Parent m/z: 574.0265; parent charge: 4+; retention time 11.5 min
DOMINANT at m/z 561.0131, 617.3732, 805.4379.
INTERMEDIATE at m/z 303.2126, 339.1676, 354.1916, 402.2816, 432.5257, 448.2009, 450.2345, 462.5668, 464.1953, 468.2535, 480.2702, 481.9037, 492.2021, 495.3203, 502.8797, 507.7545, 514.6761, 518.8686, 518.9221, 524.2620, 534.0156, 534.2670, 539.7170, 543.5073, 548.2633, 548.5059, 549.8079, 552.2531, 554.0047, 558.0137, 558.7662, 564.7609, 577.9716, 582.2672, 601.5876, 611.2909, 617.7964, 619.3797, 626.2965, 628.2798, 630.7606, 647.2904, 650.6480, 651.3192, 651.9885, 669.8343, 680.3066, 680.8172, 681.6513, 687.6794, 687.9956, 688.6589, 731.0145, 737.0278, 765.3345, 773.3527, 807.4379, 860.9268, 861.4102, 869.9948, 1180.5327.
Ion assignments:
303.2126  y2 +RK
402.2816  y3 +V
617.3732  y5 +SQ
805.4379  y7 +GM
1180.5327  y10 +MDE
626.2965  y11++ +A
860.9268  y15++
650.6480  y17+++ +TQ
680.3066  b12++
773.3527  b14++ +EG
582.2672  y10-NH3++
548.2633  b10-H2O++
Best match: SQQTQHKGFAMDEGMSQVRK, high
PTMs: none; Chemical formula: C94H153N31O32S2; Calculated monoisotopic mass: 2292.0739 Da; Bond coverage: 10 of 19; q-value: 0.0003; Observed mass: 2292.077 Da

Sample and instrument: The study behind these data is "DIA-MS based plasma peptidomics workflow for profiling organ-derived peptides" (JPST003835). The sample was prepared from Mus musculus. Sample conditions: material: muscle; extract: endogenous peptide extract. The samples were not digested with a protease. MS/MS acquired on timsTOF HT.